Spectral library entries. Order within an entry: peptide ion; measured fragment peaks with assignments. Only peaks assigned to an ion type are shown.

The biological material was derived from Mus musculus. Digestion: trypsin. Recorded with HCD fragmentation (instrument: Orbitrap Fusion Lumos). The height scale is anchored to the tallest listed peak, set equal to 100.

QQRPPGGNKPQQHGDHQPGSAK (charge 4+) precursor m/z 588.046
  218.150	5 y2
  226.118	12 PQ internal
  313.151	5 PGSA internal
  354.178	4 y7-17^2
  362.691	4 y7^2
  395.212	4 b3-18
  396.199	9 b3-17
  441.245	5 y5-18
  448.717	4 y9^2
  459.257	37 y5
  462.888	7 y13^3
  473.252	7 b9-18^2
  551.291	4 PPGGNK internal
  570.289	8 y6-17
  572.760	6 y11-17^2
  583.542	56 parent-18^4
  583.791	100 parent-17^4
  584.040	67 parent-17^4 isotope
  630.975	6 b17^3
  646.321	8 y19^3
  663.283	5 PQQHGD internal
  684.823	6 y13-18^2
  693.831	38 y13^2
  698.354	7 y20^3
  704.344	6 b7-17
  718.866	5 b13-17^2
  721.372	5 b7
  724.371	11 y7
  804.887	8 b15-17^2
  818.393	11 b8-17
  835.422	8 b8
  872.918	5 b16-18^2
  873.419	12 b16-17^2
  881.930	5 b16^2
  882.427	7 b16^2 isotope
  896.421	8 y9
  937.450	7 b17-17^2
  946.477	7 b9-17
  1033.471	5 y10
Reliability: 99%

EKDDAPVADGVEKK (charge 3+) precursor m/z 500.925
  129.102	100 y1-18
  130.087	12 y1-17
  143.118	12 VA-28 internal
  147.112	21 y1
  169.134	10 PV-28 internal
  171.113	8 VA internal
  197.128	8 PV internal
  240.134	24 b2-18
  275.208	20 y2
  280.676	8 y5^2
  373.705	11 y7^2
  404.250	10 y3
  471.765	11 y9^2
  494.921	22 parent-18^3
  541.226	34 b5-18
  559.236	21 b5
  560.340	17 y5
  638.278	15 b6-18
  675.368	39 y6
  746.406	54 y7
  845.485	8 y8
Reliability: 99%